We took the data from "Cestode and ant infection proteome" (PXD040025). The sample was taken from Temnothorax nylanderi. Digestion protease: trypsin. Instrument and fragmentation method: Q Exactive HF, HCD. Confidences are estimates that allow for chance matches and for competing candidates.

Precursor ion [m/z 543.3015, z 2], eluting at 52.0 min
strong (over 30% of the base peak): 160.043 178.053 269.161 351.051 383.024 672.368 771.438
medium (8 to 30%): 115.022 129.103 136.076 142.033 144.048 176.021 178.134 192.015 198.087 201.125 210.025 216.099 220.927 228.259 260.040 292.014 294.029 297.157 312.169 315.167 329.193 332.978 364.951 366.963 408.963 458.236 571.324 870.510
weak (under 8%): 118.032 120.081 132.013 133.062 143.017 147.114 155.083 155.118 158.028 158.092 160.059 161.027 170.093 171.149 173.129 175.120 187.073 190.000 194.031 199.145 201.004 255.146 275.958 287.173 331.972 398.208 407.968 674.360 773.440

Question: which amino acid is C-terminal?
The residue is arginine (R).

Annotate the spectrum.
175.120,y1
329.193,y3
458.236,y4
571.324,y5
672.368,y6
771.438,y7
870.510,y8
216.099,b3
315.167,b4
158.092,y1-NH3
255.146,y2-NH3
312.169,y3-NH3
198.087,b3-H2O
297.157,b4-H2O
287.173,a4

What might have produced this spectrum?
GGTVVTIEGPR, probability 99%